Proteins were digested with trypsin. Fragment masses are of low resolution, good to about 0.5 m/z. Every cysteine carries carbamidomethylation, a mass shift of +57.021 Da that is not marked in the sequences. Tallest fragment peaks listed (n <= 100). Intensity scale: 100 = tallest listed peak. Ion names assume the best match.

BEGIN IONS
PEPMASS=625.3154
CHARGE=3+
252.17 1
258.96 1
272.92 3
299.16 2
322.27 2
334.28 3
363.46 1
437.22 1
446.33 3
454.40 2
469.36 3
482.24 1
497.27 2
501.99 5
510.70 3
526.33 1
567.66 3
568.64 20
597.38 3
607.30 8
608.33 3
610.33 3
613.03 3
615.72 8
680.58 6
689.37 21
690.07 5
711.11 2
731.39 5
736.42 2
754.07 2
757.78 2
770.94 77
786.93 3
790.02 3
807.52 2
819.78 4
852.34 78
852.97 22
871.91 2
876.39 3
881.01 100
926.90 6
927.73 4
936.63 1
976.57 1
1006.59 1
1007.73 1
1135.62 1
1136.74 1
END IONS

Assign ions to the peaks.
454.40 is y3 | 446.33 is y6^2 | 510.70 is y7^2 | 1135.62 is y8 | 689.37 is y10^2 | 770.94 is y11^2 | 852.34 is y12^2 | 881.01 is y13^2 | 334.28 is b3 | 711.11 is b11^2 | 568.64 is y8^2 or y12^3

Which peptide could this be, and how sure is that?
1. LGYYEIDEWK(+8.01)DWLK(+8.01)	99%

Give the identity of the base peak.
m/z 881.01 is y13^2: the last 13 residues (GYYEIDEWKDWLK), charge 2+.

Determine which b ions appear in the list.
b3 and b11.

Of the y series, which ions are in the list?
y3, y6, y7, y8, y10, y11, y12 and y13.

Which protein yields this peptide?
Probable tRNA-dihydrouridine synthase (dus, P67716), residues 146 to 159.